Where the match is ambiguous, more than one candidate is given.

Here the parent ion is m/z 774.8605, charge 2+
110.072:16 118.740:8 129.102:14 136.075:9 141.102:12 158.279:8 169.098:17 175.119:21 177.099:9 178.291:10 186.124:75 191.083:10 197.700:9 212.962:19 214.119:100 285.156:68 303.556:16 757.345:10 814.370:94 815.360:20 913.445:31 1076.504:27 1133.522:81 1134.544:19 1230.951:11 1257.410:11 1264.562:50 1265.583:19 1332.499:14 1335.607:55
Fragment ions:
* 214.119 = b2
* 814.370 = y6
* 1133.522 = y9
* 186.124 = a2
* 285.156 = b3
* 1335.607 = y11
* 1264.562 = y10
* 913.445 = y7
* 1076.504 = y8
* 175.119 = y1
* 136.075 = imm. Y
Best hit: NVAMGYVPYEYSR
Confidence: 0.99
Elemental formula: C70H101N17O21S
Mass error: -0.9 ppm
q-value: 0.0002
Protein: Aminomethyltransferase, mitochondrial (AMT, P25285)
Protein positions: 353-365
Species: Bos taurus
Precursor neutral mass: 1547.706 Da

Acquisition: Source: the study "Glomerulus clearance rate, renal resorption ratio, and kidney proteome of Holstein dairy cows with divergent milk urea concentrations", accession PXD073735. Organism of origin: Bos taurus. Conditions of this sample: strain: German Holstein; material: kidney cortex and medulla; medium: total mixed ration, 15% crude protein. Protease used: trypsin. Acquisition instrument: Q Exactive HF.